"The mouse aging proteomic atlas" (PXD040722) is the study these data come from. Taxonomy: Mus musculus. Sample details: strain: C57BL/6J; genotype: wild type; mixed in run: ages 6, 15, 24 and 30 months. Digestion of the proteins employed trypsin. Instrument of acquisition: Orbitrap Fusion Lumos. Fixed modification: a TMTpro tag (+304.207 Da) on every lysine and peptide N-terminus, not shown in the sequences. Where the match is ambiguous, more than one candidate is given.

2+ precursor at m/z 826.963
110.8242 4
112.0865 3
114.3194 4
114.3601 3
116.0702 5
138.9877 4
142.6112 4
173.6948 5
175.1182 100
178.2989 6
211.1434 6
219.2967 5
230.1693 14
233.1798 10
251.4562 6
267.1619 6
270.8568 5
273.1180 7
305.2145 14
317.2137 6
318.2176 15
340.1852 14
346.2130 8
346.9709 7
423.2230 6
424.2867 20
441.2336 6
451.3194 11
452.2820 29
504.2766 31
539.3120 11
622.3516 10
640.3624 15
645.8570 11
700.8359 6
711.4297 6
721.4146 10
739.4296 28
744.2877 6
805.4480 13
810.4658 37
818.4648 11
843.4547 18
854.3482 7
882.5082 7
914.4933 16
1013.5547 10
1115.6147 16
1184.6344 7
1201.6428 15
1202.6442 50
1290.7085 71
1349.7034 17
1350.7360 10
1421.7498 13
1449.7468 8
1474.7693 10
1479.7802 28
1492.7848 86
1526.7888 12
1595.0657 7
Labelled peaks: 175.12 (y1 +R), 504.28 (y4 +TLD), 843.45 (y7 +PLE), 914.49 (y8 +A), 1013.55 (y9 +V), 1201.64 (y11 +ST), 452.28 (b1 +F), 539.31 (b2 +S), 640.36 (b3 +T), 739.43 (b4 +V), 810.47 (b5 +A), 273.12 (y2-NH3), 622.35 (b3-H2O), 721.41 (b4-H2O), 424.29 (a1), 711.43 (a4), 211.14 (PL internal), 340.19 (PLE internal), 441.23 (PLET internal), 112.09 (imm R-NH3), 305.21 (cleaved tag)
Best match: FSTVAPLETLDR
P(correct): 99%
Modifications: only the fixed ones
Formula: C68[13C]7H122N16[15N]2O23
Share of listed intensity explained: 44%
Bond coverage: 7 of 11
Taxon: Mus musculus